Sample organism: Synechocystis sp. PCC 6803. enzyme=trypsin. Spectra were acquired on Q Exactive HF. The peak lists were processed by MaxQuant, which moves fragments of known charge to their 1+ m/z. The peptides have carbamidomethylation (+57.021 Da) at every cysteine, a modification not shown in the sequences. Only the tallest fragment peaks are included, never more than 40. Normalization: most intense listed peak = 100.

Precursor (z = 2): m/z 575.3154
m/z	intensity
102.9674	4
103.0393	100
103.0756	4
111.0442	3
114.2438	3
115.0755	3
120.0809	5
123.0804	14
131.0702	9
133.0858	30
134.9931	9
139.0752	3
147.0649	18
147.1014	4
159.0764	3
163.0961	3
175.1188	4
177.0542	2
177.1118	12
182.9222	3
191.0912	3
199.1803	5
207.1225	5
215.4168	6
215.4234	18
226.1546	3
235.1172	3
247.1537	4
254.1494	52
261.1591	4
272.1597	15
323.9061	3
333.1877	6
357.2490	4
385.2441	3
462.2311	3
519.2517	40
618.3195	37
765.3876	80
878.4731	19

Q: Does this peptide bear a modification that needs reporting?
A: The answer is no.

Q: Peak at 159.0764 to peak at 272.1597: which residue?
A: Observed 113.0833, residue mass 113.0841, matched to leucine or isoleucine (L/I).

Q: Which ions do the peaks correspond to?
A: y1 at 175.12 | y3 at 333.19 | y4 at 462.23 | y5 at 519.25 | y6 at 618.32 | y7 at 765.39 | y8 at 878.47 | b2 at 159.08 | b3 at 272.16 | b4 at 385.24 | b3-H2O at 254.15 | a4 at 357.25 | internal IF at 261.16 | imm F at 120.08

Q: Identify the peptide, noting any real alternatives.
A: GTLIFVGETGR
Estimated confidence: secure, 99%

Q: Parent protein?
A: Biliverdin reductase (bvdR, P72782), residues 255 to 265.

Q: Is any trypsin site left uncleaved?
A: None.

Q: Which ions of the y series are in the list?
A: y1, y3, y4, y5, y6, y7 and y8.

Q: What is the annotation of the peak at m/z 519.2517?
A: For m/z 519.2517, the assignment is y5: the last 5 residues (GETGR), charge 1+.